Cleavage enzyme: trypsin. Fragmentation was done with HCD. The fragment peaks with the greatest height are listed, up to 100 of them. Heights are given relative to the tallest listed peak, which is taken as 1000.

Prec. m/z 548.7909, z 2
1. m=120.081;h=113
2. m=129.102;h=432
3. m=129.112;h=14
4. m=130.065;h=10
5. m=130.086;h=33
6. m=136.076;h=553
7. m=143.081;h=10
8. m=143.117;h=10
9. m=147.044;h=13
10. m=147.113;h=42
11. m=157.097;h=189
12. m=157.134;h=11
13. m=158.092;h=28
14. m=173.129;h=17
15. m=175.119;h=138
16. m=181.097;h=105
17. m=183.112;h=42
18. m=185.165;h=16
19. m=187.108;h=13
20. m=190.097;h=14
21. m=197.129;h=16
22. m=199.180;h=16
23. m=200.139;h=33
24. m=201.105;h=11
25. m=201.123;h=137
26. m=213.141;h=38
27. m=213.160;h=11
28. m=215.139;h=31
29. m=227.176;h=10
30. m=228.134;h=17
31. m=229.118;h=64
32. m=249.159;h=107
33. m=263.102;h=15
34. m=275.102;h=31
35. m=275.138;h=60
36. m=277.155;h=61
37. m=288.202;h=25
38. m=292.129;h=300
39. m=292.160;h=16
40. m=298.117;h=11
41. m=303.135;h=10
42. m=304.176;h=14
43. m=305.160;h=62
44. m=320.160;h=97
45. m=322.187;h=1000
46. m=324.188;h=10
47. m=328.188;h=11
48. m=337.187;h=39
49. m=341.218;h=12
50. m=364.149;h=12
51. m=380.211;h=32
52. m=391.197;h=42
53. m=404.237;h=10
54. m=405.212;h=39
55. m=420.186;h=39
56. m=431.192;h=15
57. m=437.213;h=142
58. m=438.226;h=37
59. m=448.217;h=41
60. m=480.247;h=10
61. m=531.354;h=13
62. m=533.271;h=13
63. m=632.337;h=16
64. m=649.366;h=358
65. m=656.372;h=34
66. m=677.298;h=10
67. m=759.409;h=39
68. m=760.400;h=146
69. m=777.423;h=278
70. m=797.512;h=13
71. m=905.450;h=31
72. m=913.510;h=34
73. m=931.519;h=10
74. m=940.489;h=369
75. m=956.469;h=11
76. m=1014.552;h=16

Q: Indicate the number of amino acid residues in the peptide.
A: It has 8 residues.

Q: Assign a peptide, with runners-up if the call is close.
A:
  [Carbamyl]-IYQVLDFR (99%)

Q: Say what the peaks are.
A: 322.187 -> y2, 136.076 -> Y immonium, 129.102 -> a1, 940.489 -> y7, 649.366 -> y5, 292.129 -> internal YQ, 777.423 -> y6, 157.097 -> b1, 760.400 -> y6-NH3, 437.213 -> y3, 175.119 -> y1, 201.123 -> internal LD-CO, 120.081 -> F immonium, 320.160 -> b2, 229.118 -> internal LD, 305.160 -> y2-NH3, 391.197 -> internal YQV, 448.217 -> b3, 420.186 -> y3-NH3, 759.409 -> y6-H2O, 200.139 -> internal QV-CO, 380.211 -> y6-H2O 2+, 158.092 -> y1-NH3, 228.134 -> internal QV, 185.165 -> internal VL-CO, 632.337 -> y5-NH3, 431.192 -> b3-NH3, 263.102 -> internal DF, 129.112 -> R immonium, 304.176 -> y2-H2O, 533.271 -> y4-NH3, 341.218 -> internal QVL, 328.188 -> internal VLD, 213.160 -> internal VL